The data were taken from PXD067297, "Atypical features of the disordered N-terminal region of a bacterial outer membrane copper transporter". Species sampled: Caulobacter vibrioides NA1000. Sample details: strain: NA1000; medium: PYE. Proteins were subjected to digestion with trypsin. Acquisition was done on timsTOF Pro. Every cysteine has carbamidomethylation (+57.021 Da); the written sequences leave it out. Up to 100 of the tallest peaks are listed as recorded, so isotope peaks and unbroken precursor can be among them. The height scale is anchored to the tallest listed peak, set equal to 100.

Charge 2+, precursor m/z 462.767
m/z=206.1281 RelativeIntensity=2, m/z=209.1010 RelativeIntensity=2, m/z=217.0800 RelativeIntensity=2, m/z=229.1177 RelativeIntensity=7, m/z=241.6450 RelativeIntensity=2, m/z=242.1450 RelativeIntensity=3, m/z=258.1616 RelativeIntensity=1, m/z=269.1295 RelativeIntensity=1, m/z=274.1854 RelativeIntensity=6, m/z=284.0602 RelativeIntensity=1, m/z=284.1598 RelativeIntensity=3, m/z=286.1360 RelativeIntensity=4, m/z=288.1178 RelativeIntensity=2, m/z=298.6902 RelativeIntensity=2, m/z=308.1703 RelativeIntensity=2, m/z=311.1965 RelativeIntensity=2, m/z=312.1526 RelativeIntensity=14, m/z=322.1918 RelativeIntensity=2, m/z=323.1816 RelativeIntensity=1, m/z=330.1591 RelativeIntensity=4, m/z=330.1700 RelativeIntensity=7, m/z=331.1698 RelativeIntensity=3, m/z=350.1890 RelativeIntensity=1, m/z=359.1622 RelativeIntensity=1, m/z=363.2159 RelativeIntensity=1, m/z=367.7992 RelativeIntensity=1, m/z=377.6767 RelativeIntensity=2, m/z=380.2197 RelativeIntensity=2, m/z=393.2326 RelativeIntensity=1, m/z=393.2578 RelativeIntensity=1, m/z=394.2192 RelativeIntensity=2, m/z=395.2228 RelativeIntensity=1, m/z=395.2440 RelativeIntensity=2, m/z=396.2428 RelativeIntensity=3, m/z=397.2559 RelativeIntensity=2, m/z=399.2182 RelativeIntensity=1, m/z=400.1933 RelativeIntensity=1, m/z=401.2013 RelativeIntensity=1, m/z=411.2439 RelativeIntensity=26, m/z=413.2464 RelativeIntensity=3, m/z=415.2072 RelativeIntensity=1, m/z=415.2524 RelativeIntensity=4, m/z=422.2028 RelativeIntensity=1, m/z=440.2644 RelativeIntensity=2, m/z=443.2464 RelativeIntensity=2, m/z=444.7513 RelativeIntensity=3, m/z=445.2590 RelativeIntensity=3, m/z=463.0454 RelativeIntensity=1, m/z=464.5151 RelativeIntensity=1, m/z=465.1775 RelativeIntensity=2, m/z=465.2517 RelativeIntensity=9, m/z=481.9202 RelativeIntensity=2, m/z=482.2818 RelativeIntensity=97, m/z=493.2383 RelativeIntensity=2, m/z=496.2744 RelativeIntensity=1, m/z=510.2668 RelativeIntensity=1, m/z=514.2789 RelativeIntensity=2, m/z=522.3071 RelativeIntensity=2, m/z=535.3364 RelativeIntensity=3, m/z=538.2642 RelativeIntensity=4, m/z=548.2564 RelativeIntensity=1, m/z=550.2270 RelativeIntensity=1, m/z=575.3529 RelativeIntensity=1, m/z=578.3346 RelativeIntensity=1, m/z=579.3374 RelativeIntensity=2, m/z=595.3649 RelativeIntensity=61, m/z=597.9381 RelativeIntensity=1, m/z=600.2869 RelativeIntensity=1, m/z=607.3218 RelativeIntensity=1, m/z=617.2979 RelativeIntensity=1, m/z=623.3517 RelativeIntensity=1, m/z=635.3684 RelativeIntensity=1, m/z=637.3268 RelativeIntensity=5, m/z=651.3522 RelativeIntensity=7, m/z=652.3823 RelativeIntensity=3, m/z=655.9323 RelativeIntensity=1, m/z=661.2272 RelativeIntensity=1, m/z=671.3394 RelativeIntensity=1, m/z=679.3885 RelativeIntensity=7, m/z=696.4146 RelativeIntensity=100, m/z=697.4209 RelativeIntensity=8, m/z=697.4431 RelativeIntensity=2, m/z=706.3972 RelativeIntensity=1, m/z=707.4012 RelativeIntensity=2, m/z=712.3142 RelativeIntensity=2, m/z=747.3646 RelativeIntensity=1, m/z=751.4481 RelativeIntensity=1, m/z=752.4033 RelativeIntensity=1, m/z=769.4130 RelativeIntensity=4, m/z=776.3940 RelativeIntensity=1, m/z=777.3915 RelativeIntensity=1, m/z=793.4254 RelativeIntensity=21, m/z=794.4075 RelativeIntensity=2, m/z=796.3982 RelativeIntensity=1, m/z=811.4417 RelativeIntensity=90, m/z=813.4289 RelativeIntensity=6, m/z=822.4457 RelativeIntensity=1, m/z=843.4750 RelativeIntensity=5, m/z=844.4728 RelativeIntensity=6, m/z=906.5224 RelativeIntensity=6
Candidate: LDTLAHVR, probability 99%
Modified residues: none
Formula: C40H69N13O12
Backbone bonds with an ion: 6 of 7
Source protein: Biotin synthase (bioB, B8H640)
Protein positions: 179-186
Protein's organism: Caulobacter vibrioides
Precursor neutral mass: 923.519 Da
Stretches of unproven order: V7-R8
Peak annotations:
209.1010	internal AH
217.0800	internal DT
229.1177	b2
241.6450	y4^2+
274.1854	y2
308.1703	internal AHV
312.1526	b3-18
330.1700	b3
331.1698	b3 isotope
393.2326	y3-18
394.2192	y3-17
395.2228	y3-17 isotope
401.2013	internal DTLA
411.2439	y3
415.2524	a4
443.2464	b4
465.2517	y4-17
482.2818	y4
496.2744	b5-18
514.2789	b5
578.3346	y5-17
595.3649	y5
623.3517	a6
651.3522	b6
679.3885	y6-17
696.4146	y6
697.4209	y6 isotope
793.4254	y7-18
794.4075	y7-17
811.4417	y7